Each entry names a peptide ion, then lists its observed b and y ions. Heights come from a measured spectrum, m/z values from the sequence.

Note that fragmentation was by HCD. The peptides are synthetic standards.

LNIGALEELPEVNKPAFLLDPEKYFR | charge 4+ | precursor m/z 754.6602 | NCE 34
BEGIN PEAKS
Mz=175.119 | ab=5 | assignment=y_1
Mz=228.134 | ab=100 | assignment=b_2
Mz=243.129 | ab=18 | assignment=y_3++
Mz=307.176 | ab=1 | assignment=y_4++
Mz=341.218 | ab=5 | assignment=b_3
Mz=398.240 | ab=2 | assignment=b_4
Mz=420.224 | ab=23 | assignment=y_6++
Mz=469.277 | ab=4 | assignment=b_5
Mz=477.738 | ab=3 | assignment=y_7++
Mz=485.251 | ab=7 | assignment=y_3
Mz=499.270 | ab=1 | assignment=y_12+++
Mz=534.280 | ab=2 | assignment=y_8++
Mz=582.361 | ab=1 | assignment=b_6
Mz=590.822 | ab=2 | assignment=y_9++
Mz=613.005 | ab=1 | assignment=y_15+++
Mz=613.346 | ab=14 | assignment=y_4
Mz=656.019 | ab=1 | assignment=y_16+++
Mz=664.356 | ab=2 | assignment=y_10++
Mz=688.370 | ab=21 | assignment=y_17+++
Mz=726.065 | ab=3 | assignment=y_18+++
Mz=742.388 | ab=2 | assignment=y_5
Mz=748.401 | ab=11 | assignment=y_12++
Mz=769.079 | ab=1 | assignment=y_19+++
Mz=812.093 | ab=1 | assignment=y_20+++
Mz=812.448 | ab=6 | assignment=y_13++
Mz=839.441 | ab=42 | assignment=y_6
Mz=840.446 | ab=19 | assignment=b_8
Mz=849.788 | ab=1 | assignment=y_21+++
Mz=869.470 | ab=6 | assignment=y_14++
Mz=873.467 | ab=1 | assignment=y_22+++
Mz=892.474 | ab=1 | assignment=y_23+++
Mz=919.004 | ab=5 | assignment=y_15++
Mz=953.530 | ab=1 | assignment=b_9
Mz=954.468 | ab=7 | assignment=y_7
Mz=983.525 | ab=3 | assignment=y_16++
Mz=1032.052 | ab=46 | assignment=y_17++
Mz=1067.552 | ab=6 | assignment=y_8
Mz=1088.594 | ab=5 | assignment=y_18++
Mz=1089.096 | ab=7 | assignment=b_20++
Mz=1153.115 | ab=4 | assignment=y_19++
Mz=1180.636 | ab=3 | assignment=y_9
Mz=1217.636 | ab=4 | assignment=y_20++
Mz=1274.178 | ab=1 | assignment=y_21++
Mz=1327.704 | ab=1 | assignment=y_10
Mz=1338.208 | ab=1 | assignment=y_23++
Mz=1398.742 | ab=1 | assignment=y_11
Mz=1495.794 | ab=17 | assignment=y_12
Mz=1623.889 | ab=1 | assignment=y_13
Mz=1737.932 | ab=1 | assignment=y_14
END PEAKS

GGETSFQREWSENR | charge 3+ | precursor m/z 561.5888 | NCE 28
BEGIN PEAKS
Mz=115.050 | ab=16 | assignment=b_2
Mz=175.119 | ab=2 | assignment=y_1
Mz=244.093 | ab=13 | assignment=b_3
Mz=253.122 | ab=1 | assignment=y_4++
Mz=289.162 | ab=8 | assignment=y_2
Mz=345.140 | ab=6 | assignment=b_4
Mz=418.204 | ab=4 | assignment=y_3
Mz=432.173 | ab=2 | assignment=b_5
Mz=488.733 | ab=13 | assignment=y_7++
Mz=496.725 | ab=1 | assignment=b_9++
Mz=505.237 | ab=18 | assignment=y_4
Mz=552.763 | ab=25 | assignment=y_8++
Mz=579.241 | ab=1 | assignment=b_6
Mz=589.765 | ab=1 | assignment=b_10++
Mz=626.297 | ab=48 | assignment=y_9++
Mz=633.281 | ab=1 | assignment=b_11++
Mz=669.813 | ab=87 | assignment=y_10++
Mz=691.316 | ab=7 | assignment=y_5
Mz=707.299 | ab=1 | assignment=b_7
Mz=720.337 | ab=100 | assignment=y_11++
Mz=784.858 | ab=13 | assignment=y_12++
Mz=813.369 | ab=1 | assignment=y_13++
Mz=820.358 | ab=2 | assignment=y_6
Mz=863.401 | ab=1 | assignment=b_8
Mz=992.443 | ab=1 | assignment=b_9
Mz=1178.522 | ab=1 | assignment=b_10
END PEAKS

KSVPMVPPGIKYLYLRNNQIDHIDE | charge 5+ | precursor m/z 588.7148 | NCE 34
BEGIN PEAKS
Mz=148.060 | ab=45 | assignment=y_1
Mz=263.087 | ab=21 | assignment=y_2
Mz=315.203 | ab=18 | assignment=b_3
Mz=321.686 | ab=2 | assignment=b_6++
Mz=376.171 | ab=6 | assignment=y_3
Mz=412.255 | ab=28 | assignment=b_4
Mz=513.230 | ab=9 | assignment=y_4
Mz=543.296 | ab=100 | assignment=b_5
Mz=628.257 | ab=6 | assignment=y_5
Mz=642.364 | ab=56 | assignment=b_6
Mz=645.330 | ab=3 | assignment=y_15+++
Mz=683.839 | ab=7 | assignment=y_11++
Mz=702.032 | ab=3 | assignment=y_17+++
Mz=734.383 | ab=50 | assignment=y_18+++
Mz=741.341 | ab=3 | assignment=y_6
Mz=765.371 | ab=11 | assignment=y_12++
Mz=766.734 | ab=48 | assignment=y_19+++
Mz=787.444 | ab=4 | assignment=b_14++
Mz=821.913 | ab=6 | assignment=y_13++
Mz=836.470 | ab=8 | assignment=b_8
Mz=893.491 | ab=40 | assignment=b_9
Mz=903.444 | ab=8 | assignment=y_14++
Mz=967.492 | ab=6 | assignment=y_15++
Mz=1052.545 | ab=2 | assignment=y_17++
Mz=1101.071 | ab=4 | assignment=y_18++
END PEAKS

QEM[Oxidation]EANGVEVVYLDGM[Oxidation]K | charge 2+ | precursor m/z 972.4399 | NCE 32
BEGIN PEAKS
Mz=147.113 | ab=22 | assignment=y_1
Mz=258.108 | ab=34 | assignment=b_2
Mz=294.148 | ab=8 | assignment=y_2
Mz=351.170 | ab=71 | assignment=y_3
Mz=405.144 | ab=8 | assignment=b_3
Mz=466.197 | ab=61 | assignment=y_4
Mz=579.281 | ab=58 | assignment=y_5
Mz=742.344 | ab=100 | assignment=y_6
Mz=841.412 | ab=50 | assignment=y_7
Mz=940.481 | ab=37 | assignment=y_8
Mz=1004.399 | ab=9 | assignment=b_9
Mz=1069.523 | ab=49 | assignment=y_9
Mz=1225.613 | ab=43 | assignment=y_11
Mz=1339.656 | ab=31 | assignment=y_12
Mz=1410.693 | ab=9 | assignment=y_13
END PEAKS

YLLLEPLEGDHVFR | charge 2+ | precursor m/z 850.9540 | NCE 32
BEGIN PEAKS
Mz=175.119 | ab=3 | assignment=y_1
Mz=277.155 | ab=52 | assignment=b_2
Mz=322.187 | ab=3 | assignment=y_2
Mz=390.239 | ab=29 | assignment=b_3
Mz=421.256 | ab=1 | assignment=y_3
Mz=430.206 | ab=1 | assignment=y_7++
Mz=486.749 | ab=2 | assignment=y_8++
Mz=503.323 | ab=3 | assignment=b_4
Mz=535.275 | ab=17 | assignment=y_9++
Mz=558.315 | ab=23 | assignment=y_4
Mz=599.796 | ab=1 | assignment=y_10++
Mz=632.365 | ab=1 | assignment=b_5
Mz=656.338 | ab=1 | assignment=y_11++
Mz=673.342 | ab=1 | assignment=y_5
Mz=712.880 | ab=1 | assignment=y_12++
Mz=730.363 | ab=13 | assignment=y_6
Mz=859.406 | ab=8 | assignment=y_7
Mz=972.490 | ab=5 | assignment=y_8
Mz=1069.542 | ab=100 | assignment=y_9
Mz=1198.585 | ab=26 | assignment=y_10
Mz=1311.669 | ab=17 | assignment=y_11
Mz=1424.753 | ab=8 | assignment=y_12
Mz=1537.837 | ab=1 | assignment=y_13
END PEAKS